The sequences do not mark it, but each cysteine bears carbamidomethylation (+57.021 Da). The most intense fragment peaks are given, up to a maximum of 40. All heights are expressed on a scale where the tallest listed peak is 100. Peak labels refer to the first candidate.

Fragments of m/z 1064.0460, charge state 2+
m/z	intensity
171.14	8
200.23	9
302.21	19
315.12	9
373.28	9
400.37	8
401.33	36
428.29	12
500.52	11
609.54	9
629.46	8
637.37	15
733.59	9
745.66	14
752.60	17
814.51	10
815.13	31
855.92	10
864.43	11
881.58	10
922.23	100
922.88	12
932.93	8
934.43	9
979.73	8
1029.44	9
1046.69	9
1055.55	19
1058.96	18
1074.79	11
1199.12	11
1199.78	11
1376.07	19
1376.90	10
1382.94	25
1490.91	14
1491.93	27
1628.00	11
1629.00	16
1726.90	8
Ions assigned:
171.14: b2
302.21: b3
373.28: a4
401.33: b4
500.52: b5
609.54: a6
629.46: y6
637.37: b6
752.60: b7
814.51: y16++
864.43: b8-NH3 or y17++
881.58: b8
1074.79: y11
1376.07: y14
1376.90: y14 isotope
1490.91: y15
1628.00: y16
1726.90: y17
Call: AVMVVHN(deam)ETATGVTSNIGAVR
Assignment confidence: high
Close rivals: none
Formula: C89H151N27O31S | Error: -0.7 ppm | Explained intensity: 38% | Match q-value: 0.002

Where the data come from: This sample is of Methylorubrum extorquens PA1 origin. Sample conditions: strain: PA1; material: bacterial cells. The proteins were cleaved with trypsin. The fragmentation method was HCD, and the measurements were made on Orbitrap Fusion. MS2 resolution: low (0.5 m/z tolerance).